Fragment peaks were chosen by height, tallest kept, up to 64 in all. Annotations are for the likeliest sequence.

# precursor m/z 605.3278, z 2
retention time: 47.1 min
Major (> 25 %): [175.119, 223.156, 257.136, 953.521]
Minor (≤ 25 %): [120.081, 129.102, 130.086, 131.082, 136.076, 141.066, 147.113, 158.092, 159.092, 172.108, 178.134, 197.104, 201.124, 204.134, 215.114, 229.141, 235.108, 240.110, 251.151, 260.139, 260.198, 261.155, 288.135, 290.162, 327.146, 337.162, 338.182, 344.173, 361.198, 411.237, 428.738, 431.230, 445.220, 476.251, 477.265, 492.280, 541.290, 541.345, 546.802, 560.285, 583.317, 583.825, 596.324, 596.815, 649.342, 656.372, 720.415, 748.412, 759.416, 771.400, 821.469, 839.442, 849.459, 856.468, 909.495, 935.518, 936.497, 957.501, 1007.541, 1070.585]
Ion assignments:
y1	175.119
y2	361.198
y6	759.416
y7	856.468
y7++	428.738
y8	953.521
y8++	477.265
b2	257.136
b6	649.342
b7	748.412
b8	849.459
y1-NH3	158.092
y2-NH3	344.173
y3-NH3	445.220
y7-NH3	839.442
y8-H2O	935.518
y8-NH3	936.497
y9-NH3++	546.802
b2-NH3	240.110
b3-NH3	337.162
a2	229.141
a7	720.415
a8	821.469
p-H2O++	596.324
p-NH3++	596.815
internal TV	201.124
internal TW-CO	260.139
internal TW	288.135
internal PPPTV	492.280
Imm-W	159.092
Shortlist: {"(carb)-GRPPPTVTWR": "99%"}
Modified residues: carbamylation on the N-terminus | Calculated mass: 1208.6414 Da | Precursor mass error: -0.3 ppm | Intensity explained: 60% | Bonds covered: 7 of 9 | Neutral mass: 1208.641 Da

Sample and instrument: The sample was obtained from Homo sapiens. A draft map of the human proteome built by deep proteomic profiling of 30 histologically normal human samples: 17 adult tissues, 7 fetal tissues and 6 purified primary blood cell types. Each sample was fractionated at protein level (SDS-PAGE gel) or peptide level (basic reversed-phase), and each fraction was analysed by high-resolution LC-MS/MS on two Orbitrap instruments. Sample details: clinical group: histologically normal; time: fetal; material: heart; extract: basic reversed-phase peptide fractionation; method: basic reversed-phase fractionation, LTQ Orbitrap Elite; fraction: 18. The experiment used HCD for fragmentation.